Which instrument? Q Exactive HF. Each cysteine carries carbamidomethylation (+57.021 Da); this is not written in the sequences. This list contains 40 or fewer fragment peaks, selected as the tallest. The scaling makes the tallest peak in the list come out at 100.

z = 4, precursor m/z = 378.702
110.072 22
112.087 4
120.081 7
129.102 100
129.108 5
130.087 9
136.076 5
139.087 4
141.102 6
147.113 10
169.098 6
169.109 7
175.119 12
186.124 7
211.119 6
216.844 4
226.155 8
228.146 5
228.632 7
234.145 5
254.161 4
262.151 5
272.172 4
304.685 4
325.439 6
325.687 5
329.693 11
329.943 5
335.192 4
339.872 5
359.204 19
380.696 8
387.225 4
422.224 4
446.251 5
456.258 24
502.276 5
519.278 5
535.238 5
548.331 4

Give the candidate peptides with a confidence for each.
GKPKPRS[Phospho]PQPPSR, confident, 99%

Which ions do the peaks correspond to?
mz,ion
175.119,y1
262.151,y2
359.204,y3
456.258,y4
228.632,y4^2
186.124,b2
502.276,y9-98^2
169.098,b2-17
112.087,imm(R-17)

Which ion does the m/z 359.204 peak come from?
Assignment for m/z 359.204: y3, i.e. the last 3 residues (PSR), charge 1+.